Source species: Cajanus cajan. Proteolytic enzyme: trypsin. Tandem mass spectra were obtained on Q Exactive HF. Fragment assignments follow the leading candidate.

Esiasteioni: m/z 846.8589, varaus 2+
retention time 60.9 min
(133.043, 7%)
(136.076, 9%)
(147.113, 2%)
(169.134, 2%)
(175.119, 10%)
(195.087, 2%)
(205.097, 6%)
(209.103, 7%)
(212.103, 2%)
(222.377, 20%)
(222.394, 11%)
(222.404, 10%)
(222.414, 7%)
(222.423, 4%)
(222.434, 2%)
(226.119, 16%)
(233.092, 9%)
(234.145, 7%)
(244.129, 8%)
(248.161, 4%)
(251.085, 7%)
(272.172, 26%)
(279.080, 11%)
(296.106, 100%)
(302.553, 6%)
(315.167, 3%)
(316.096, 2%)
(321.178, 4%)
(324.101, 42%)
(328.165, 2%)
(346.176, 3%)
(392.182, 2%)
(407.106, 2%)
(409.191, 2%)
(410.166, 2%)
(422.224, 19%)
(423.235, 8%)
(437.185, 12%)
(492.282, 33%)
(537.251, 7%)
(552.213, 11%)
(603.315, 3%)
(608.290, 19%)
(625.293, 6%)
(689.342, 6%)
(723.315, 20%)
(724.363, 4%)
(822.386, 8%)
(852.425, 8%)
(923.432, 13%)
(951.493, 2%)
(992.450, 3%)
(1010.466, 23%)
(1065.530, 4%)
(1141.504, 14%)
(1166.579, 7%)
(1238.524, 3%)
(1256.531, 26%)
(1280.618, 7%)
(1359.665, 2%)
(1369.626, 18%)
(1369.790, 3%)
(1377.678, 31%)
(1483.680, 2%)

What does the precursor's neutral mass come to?
Computed: 1691.703 Da. Method: (m/z − 1.00728) × 2.

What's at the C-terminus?
Lysine, symbol K.

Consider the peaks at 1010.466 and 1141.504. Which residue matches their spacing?
With a residue mass of 131.040, methionine (M) matches the gap of 131.038.

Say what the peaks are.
{"296.106": "a(2)", "324.101": "b(2)", "1256.531": "y(12)", "1010.466": "y(10)", "723.315": "y(7)", "422.224": "y(4)", "608.290": "y(6)", "1369.626": "y(13)", "1141.504": "y(11)", "923.432": "y(9)", "437.185": "b(3)", "552.213": "b(4)", "136.076": "Imm-Y", "822.386": "y(8)", "133.043": "a(1)", "234.145": "y(2)", "537.251": "y(5)", "321.178": "y(3)", "992.450": "y(10)-H2O", "1238.524": "y(12)-H2O", "409.191": "a(3)", "392.182": "int. YID", "147.113": "y(1)"}

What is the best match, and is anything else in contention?
C[+57.0215]YIDMSTVDADTSSK, almost certain, 99%